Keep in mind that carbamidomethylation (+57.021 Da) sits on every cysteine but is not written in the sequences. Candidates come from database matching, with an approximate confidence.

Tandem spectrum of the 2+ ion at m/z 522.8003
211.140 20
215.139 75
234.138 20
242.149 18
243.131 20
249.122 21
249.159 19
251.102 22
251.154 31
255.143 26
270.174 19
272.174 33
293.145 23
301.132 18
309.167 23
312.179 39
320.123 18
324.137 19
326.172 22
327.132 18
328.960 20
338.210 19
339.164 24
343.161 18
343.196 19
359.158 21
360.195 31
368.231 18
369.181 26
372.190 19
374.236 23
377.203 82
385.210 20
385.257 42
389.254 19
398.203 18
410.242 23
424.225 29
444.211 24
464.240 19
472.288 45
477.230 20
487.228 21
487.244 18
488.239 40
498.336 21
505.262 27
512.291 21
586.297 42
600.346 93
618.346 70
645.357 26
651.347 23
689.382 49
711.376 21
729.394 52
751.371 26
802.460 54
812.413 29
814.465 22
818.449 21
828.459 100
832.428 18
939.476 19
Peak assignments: [(377.203, "y3+ +TEK"), (505.262, "y4+ +Q"), (618.346, "y5+ +L"), (689.382, "y6+ +A"), (802.460, "y7+ +L"), (243.131, "b2+ +EI"), (487.244, "y4-H2O+"), (488.239, "y4-NH3+"), (338.210, "b3-H2O+"), (215.139, "a2+"), (343.196, "int. LQT"), (359.158, "int. QTE")]
Assignment: EILALQTEK (99%)
Formula: C46H81N11O16 | Precursor mass error: -0.2 ppm | Explained intensity: 26% | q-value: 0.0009

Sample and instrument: The biological material was derived from Arabidopsis thaliana. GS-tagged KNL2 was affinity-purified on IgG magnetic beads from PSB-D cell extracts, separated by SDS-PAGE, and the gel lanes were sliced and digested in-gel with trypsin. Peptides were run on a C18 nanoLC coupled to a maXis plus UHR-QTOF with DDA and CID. Sample details: extract: IgG bead affinity purification, in-gel tryptic digest. Digestion enzyme: trypsin. Instrument: maXis.